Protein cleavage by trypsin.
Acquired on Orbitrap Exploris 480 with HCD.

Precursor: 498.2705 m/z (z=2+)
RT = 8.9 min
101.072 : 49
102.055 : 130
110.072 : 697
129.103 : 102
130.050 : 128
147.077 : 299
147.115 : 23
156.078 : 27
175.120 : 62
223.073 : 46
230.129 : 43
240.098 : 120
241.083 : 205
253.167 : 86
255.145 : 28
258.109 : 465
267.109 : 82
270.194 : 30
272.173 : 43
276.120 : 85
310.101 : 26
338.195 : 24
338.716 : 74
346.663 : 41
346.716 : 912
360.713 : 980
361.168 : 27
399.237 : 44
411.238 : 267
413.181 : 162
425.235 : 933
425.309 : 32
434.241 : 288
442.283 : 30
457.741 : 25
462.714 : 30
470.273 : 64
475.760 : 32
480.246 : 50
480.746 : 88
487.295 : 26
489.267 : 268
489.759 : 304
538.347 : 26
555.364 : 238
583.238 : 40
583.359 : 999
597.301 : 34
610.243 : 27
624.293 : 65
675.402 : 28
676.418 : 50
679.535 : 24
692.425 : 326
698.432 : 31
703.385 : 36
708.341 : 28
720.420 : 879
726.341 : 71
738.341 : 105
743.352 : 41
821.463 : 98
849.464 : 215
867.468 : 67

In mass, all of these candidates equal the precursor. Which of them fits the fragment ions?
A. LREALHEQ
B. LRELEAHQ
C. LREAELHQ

A. Matched b and y ions by option: 13 for A, 7 for B and 8 for C.

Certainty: near certain, 99%
Ion assignments:
  101.072 imm Q
  102.055 imm E
  110.072 imm H
  130.050 y1-NH3
  147.077 y1
  253.167 b2-NH3
  258.109 y2-H2O
  267.109 internal-HE
  270.194 b2
  276.120 y2
  360.713 b6++
  399.237 b3
  413.181 y3
  425.235 b7++
  442.283 a4
  470.273 b4
  489.267 prec-H2O++
  489.759 prec-NH3++
  555.364 a5
  583.359 b5
  597.301 y5
  692.425 a6
  703.385 b6-NH3
  708.341 y6-H2O
  720.420 b6
  726.341 y6
  821.463 a7
  849.464 b7